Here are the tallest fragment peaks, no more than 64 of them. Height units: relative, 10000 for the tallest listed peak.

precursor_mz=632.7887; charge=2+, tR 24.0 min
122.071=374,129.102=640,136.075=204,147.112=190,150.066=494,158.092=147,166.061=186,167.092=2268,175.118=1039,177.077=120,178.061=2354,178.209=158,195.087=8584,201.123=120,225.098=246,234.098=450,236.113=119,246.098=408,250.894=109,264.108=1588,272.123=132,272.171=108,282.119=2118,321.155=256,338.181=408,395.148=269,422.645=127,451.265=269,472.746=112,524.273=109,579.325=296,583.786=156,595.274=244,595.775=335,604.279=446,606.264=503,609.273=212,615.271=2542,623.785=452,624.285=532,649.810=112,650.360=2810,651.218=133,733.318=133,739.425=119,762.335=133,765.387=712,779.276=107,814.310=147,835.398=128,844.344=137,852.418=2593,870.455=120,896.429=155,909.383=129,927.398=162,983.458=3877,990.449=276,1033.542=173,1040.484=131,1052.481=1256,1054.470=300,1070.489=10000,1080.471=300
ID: GHSMSDAQLYR (very high)
Calculated monoisotopic mass: 1263.5666 Da
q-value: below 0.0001
Assigned peaks: 136.075 Imm-Y, 158.092 y1-NH3, 167.092 a2, 175.118 y1, 177.077 b2-H2O, 195.087 b2, 225.098 internal HS, 264.108 b3-H2O, 282.119 b3, 321.155 y2-NH3, 338.181 y2, 395.148 b4-H2O, 451.265 y3, 579.325 y4, 595.274 y10-H2O(2+), 595.775 y10-H2O(2+) M+1, 604.279 y10(2+), 623.785 precursor-H2O(2+), 624.285 precursor-H2O(2+) M+1, 650.360 y5, 765.387 y6, 814.310 b8, 835.398 y7-NH3, 852.418 y7, 909.383 b9-H2O, 927.398 b9, 983.458 y8, 1052.481 y9-H2O, 1070.489 y9

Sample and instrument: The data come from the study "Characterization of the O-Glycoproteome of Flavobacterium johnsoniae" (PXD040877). The sample derives from Flavobacterium johnsoniae UW101. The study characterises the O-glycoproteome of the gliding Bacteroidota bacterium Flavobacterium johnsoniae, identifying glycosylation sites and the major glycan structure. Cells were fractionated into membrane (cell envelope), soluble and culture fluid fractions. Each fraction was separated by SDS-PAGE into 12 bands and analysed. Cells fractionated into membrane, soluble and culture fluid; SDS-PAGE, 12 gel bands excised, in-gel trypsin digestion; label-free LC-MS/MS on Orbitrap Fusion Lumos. Sample conditions: strain: UW101; extract: SDS-PAGE gel bands, trypsin digest. The proteins underwent trypsin digestion. Analysis was carried out on Orbitrap Fusion Lumos.